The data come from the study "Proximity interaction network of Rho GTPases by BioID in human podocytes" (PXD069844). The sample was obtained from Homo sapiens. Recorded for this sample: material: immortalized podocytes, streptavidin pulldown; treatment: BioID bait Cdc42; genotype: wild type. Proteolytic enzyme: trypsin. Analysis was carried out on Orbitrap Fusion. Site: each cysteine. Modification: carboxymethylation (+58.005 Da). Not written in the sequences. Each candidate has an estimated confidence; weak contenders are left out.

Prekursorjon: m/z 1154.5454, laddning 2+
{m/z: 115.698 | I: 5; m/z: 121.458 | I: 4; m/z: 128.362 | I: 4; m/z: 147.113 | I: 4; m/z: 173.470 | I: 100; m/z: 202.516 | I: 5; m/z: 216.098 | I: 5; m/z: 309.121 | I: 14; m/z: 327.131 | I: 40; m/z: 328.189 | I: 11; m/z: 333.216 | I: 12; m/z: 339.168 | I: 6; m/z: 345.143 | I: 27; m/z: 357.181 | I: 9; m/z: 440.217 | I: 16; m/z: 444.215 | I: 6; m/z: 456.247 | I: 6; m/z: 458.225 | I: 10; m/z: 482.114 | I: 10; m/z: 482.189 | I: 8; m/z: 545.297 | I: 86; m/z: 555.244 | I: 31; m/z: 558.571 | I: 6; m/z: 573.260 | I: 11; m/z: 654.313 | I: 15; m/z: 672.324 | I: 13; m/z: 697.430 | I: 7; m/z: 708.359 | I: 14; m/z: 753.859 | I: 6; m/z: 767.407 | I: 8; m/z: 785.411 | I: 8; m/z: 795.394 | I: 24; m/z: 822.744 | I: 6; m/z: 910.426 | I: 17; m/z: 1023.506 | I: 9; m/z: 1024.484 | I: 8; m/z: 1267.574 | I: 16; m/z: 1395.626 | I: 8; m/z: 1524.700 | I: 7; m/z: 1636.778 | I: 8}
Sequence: ESQIDVLQQDELDSYPDSVK
Estimated probability: 99%
Modified residues: none
Monoisotopic mass: 2307.0754 Da
Error: +0.4 ppm
Intensity explained: 68%
Bond coverage: 14 of 19
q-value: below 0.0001
Protein: Nectin-3 (NECTIN3, Q9NQS3)
Residues: 452-471
Taxon: Homo sapiens
Measured neutral mass: 2307.076 Da
Peak assignments: y5 545.297; b3-H2O 327.131; b5-H2O 555.244; b3 345.143; y7 795.394; y8 910.426; b4-H2O 440.217; y11 1267.574; b6-H2O 654.313; y6 708.359; b6 672.324; y3 333.216; b5 573.260; int. IDV 328.189; b4 458.225; y9 1023.506; int. QID 357.181; b7-H2O 767.407; y12 1395.626; y14 1636.778; b7 785.411; int. QIDV 456.247; int. SQID 444.215; int. SQ 216.098; y1 147.113